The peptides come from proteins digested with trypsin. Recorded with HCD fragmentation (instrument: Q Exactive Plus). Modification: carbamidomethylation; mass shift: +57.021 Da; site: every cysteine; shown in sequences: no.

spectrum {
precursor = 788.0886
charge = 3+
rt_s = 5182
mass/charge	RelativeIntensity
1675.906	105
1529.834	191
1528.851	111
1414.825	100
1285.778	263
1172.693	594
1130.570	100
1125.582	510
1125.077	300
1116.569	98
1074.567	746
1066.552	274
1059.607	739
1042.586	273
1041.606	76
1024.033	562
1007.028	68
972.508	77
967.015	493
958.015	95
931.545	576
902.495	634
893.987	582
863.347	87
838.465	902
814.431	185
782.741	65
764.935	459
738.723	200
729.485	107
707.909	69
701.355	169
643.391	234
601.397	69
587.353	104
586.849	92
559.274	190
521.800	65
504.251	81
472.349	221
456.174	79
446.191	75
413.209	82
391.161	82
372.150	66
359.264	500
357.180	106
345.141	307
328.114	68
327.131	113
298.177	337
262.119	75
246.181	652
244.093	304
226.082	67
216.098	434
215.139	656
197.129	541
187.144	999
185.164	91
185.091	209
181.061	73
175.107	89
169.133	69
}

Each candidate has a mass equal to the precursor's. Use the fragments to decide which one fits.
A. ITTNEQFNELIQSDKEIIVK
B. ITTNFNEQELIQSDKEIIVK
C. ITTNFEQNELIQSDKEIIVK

Option A.

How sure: 99%
Fragment assignments: 187.144 -> a2, 197.129 -> b2-H2O, 215.139 -> b2, 216.098 -> internal-TN, 226.082 -> internal-NE-H2O, 244.093 -> internal-NE, 246.181 -> y2, 262.119 -> internal-FN, 298.177 -> b3-H2O, 327.131 -> internal-TNE-H2O, 345.141 -> internal-TNE, 359.264 -> y3, 372.150 -> internal-NEQ, 391.161 -> internal-FNE, 413.209 -> b4-NH3, 446.191 -> internal-TTNE, 472.349 -> y4, 521.800 -> y9-NH3++, 559.274 -> b5, 586.849 -> y10++, 587.353 -> y10++ iso1, 601.397 -> y5, 643.391 -> y11++, 707.909 -> y12++, 729.485 -> y6, 764.935 -> y13++, 838.465 -> y14++, 893.987 -> y15-NH3++, 902.495 -> y15++, 931.545 -> y8, 958.015 -> y16-H2O++, 967.015 -> y16++, 1024.033 -> y17++, 1041.606 -> y9-H2O, 1042.586 -> y9-NH3, 1059.607 -> y9, 1074.567 -> y18++, 1116.569 -> y19-NH3++, 1125.077 -> y19++, 1125.582 -> y19++ iso1, 1172.693 -> y10, 1285.778 -> y11, 1414.825 -> y12, 1528.851 -> y13, 1675.906 -> y14